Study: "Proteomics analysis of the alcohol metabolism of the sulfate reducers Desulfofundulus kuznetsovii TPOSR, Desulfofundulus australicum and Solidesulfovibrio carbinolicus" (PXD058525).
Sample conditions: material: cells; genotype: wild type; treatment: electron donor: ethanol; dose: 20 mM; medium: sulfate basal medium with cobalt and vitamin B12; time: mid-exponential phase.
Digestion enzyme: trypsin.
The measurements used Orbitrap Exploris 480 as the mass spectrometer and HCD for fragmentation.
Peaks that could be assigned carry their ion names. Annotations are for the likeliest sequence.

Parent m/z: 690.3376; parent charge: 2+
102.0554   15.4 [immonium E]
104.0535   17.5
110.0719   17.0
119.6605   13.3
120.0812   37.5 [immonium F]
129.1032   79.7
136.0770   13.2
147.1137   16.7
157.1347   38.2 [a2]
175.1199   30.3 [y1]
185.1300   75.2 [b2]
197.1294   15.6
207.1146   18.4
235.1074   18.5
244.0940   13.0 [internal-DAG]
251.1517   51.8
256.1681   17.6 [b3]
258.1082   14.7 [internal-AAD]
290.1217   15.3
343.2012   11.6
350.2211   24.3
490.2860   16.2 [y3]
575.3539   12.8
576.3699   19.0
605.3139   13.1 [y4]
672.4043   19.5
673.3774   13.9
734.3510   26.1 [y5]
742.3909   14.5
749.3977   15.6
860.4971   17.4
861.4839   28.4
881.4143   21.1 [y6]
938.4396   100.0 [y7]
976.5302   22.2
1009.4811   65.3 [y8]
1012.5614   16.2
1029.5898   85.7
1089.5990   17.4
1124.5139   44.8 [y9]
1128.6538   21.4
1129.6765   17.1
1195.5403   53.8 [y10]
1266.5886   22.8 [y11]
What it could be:
  LAADAGFEDLW(+15.99)R (likely, 75%)